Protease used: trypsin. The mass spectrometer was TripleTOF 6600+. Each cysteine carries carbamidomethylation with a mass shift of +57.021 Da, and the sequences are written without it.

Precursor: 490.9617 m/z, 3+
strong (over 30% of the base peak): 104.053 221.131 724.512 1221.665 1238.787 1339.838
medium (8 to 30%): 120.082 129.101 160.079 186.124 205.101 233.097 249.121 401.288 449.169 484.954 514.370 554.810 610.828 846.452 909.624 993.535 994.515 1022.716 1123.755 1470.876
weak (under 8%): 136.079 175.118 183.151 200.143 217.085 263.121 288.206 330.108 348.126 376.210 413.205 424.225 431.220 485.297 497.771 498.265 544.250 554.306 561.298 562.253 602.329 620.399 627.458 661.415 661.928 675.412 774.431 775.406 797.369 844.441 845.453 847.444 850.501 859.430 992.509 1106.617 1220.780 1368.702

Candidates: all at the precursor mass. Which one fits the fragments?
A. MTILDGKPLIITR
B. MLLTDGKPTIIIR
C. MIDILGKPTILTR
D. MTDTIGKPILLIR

MTDTIGKPILLIR (D). Counting the matched b and y ions gives 4 for A, 5 for B, 2 for C and 15 for D.

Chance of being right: 99%
Marked peaks: [(175.118, "y1"), (288.206, "y2"), (401.288, "y3"), (514.370, "y4"), (627.458, "y5"), (724.512, "y6"), (909.624, "y8"), (1022.716, "y9"), (1123.755, "y10"), (1238.787, "y11"), (1339.838, "y12"), (233.097, "b2"), (348.126, "b3"), (449.169, "b4"), (562.253, "b5"), (1220.780, "y11-H2O"), (661.415, "y12-H2O²⁺"), (330.108, "b3-H2O"), (544.250, "b5-H2O"), (205.101, "a2"), (484.954, "precursor-H2O³⁺"), (1470.876, "precursor"), (186.124, "internal-GK"), (217.085, "internal-TD"), (104.053, "imm M")]